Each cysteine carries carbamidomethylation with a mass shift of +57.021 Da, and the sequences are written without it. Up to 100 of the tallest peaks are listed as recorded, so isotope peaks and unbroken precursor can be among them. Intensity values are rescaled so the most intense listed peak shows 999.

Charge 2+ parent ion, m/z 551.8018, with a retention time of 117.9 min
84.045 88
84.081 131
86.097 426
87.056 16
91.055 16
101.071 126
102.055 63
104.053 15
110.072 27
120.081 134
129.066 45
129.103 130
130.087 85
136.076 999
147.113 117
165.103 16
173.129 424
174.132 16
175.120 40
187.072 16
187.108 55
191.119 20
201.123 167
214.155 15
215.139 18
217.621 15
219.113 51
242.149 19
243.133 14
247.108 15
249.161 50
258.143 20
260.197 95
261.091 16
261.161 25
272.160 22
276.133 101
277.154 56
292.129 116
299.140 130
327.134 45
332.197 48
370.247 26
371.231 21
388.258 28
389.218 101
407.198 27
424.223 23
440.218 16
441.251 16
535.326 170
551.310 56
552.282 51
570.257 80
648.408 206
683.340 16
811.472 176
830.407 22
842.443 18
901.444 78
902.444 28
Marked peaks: 147.113 -> y1 | 260.197 -> y2 | 388.258 -> y3 | 648.408 -> y5 | 811.472 -> y6 | 292.129 -> b2 | 129.103 -> y1-H2O | 130.087 -> y1-NH3 | 370.247 -> y3-H2O | 371.231 -> y3-NH3 | 214.155 -> internal LQ-CO | 242.149 -> internal LQ | 261.161 -> internal FL | 389.218 -> internal FLQ | 424.223 -> internal YFL | 552.282 -> internal QYFL | 84.045 -> immonium Q-NH3 | 84.081 -> immonium K-NH3 | 86.097 -> immonium L/I | 101.071 -> immonium Q | 120.081 -> immonium F | 136.076 -> immonium Y
Leading candidate: YQYFLQIK, 95%
Theoretical neutral mass: 1101.5859 Da; Precursor error: +2.9 ppm; Bonds covered: 5 of 7; Organism: Mus musculus; Neutral mass: 1101.589 Da

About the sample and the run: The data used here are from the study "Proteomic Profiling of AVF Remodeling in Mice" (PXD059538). The sample was sourced from Mus musculus. Protease: trypsin. The experiment used Q Exactive HF as its mass spectrometer.